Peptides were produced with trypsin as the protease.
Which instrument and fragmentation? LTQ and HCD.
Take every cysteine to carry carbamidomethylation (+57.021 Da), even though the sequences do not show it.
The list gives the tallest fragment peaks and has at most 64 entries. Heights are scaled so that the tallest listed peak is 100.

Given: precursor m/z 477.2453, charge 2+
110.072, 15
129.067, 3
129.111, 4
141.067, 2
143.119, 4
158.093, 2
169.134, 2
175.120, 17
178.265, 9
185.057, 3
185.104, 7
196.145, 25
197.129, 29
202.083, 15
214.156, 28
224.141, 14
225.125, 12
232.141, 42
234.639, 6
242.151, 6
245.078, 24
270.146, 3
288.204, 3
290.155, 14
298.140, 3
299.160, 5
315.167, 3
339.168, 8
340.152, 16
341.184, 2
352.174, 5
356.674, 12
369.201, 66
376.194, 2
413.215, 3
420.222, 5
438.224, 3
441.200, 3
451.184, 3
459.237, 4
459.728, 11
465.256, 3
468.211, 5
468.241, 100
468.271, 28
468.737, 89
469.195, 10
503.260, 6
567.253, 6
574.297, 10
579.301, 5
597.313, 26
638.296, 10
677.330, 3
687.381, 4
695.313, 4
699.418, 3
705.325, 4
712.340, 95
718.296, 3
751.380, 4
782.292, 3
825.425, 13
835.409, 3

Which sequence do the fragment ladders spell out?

The uncharged mass of the precursor at m/z 477.2453 (2+) is 952.476 Da.

y series from the C-terminal end, starting value H2O + H+ (19.018):
y1 175.120: +156.102 = R
y2 232.141: +57.021 = G
y3 369.201: +137.060 = H
y4 468.271: +99.070 = V
y5 597.313: +129.042 = E
y6 712.340: +115.027 = D
y7 825.425: +113.085 = L/I
Whole peptide (MH+) minus the last y ion: 128.06 = Q

Answer: the peptide is QLDEVHGR, with calculated mass 952.473 Da. Telling L from I takes more than these masses.

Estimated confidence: 0.99
Peak assignments:
imm(H) 110.07
y1-NH3 158.09
y1 175.12
a2 214.16
b2-H2O 224.14
b2-NH3 225.13
y2 232.14
y4²⁺ 234.64
b2 242.15
internal-DE 245.08
y5-H2O²⁺ 290.16
y5²⁺ 299.16
b3-H2O 339.17
b3-NH3 340.15
y3-NH3 352.17
y6²⁺ 356.67
y3 369.20
y7²⁺ 413.22
b4-H2O 468.21
precursor-H2O²⁺ 468.24
y4 468.27
precursor-NH3²⁺ 468.74
b4-NH3 469.20
y5-H2O 579.30
y5 597.31
y6-NH3 695.31
b6-NH3 705.33
y6 712.34
y7 825.43